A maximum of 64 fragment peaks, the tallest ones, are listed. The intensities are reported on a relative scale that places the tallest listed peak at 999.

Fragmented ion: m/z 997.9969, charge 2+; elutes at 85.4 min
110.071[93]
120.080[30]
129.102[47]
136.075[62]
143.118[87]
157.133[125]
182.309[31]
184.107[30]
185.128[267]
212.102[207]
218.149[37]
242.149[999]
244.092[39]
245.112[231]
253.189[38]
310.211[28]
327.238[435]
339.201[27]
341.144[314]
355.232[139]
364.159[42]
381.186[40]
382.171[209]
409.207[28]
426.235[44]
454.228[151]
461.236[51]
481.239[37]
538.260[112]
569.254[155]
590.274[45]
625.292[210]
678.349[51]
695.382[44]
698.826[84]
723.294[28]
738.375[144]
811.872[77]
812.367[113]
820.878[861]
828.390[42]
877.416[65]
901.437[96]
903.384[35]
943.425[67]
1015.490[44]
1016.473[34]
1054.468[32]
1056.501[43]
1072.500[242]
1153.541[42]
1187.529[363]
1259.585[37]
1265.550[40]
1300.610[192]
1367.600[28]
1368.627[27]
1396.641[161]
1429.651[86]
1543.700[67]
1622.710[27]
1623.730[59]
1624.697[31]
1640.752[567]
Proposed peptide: ALGLPNEIDGNYLSGVHPE, 0.99
Modified residues: none
Molecular formula: C88H135N23O30
Calculated mass: 1993.9745 Da
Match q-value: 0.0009
Protein match: Thiamine thiazole synthase, chloroplastic (THI1, A0A176WS53)
Fragment matches: 242.149 (b(3)); 820.878 (y(15)++); 1640.752 (y(15)); 327.238 (a(4)); 1187.529 (y(11)); 341.144 (internal PNE); 185.128 (b(2)); 1072.500 (y(10)); 245.112 (y(2)); 625.292 (y(6)); 382.171 (y(3)); 212.102 (internal PN); 1300.610 (y(12)); 569.254 (internal PNEID); 454.228 (internal LPNE); 738.375 (y(7)); 355.232 (b(4)); 157.133 (a(2)); 812.367 (y(15)-NH3++); 538.260 (y(5)); 901.437 (y(8)); 110.071 (H immonium); 1429.651 (y(13)); 811.872 (y(15)-H2O++); 1543.700 (y(14)); 877.416 (y(16)++); 136.075 (Y immonium); 1623.730 (y(15)-NH3); 678.349 (b(7)-NH3); 1015.490 (y(9)); 364.159 (y(3)-H2O); 381.186 (internal SGVH); 244.092 (internal NE); 481.239 (y(4)); 184.107 (internal PN-CO)

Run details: The analysed material came from Marchantia polymorpha. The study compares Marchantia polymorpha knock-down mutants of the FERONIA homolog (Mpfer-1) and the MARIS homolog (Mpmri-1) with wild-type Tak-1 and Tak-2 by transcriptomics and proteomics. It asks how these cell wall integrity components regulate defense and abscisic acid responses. Digestion protease: trypsin. Instrument: Q Exactive Plus; fragmentation: HCD.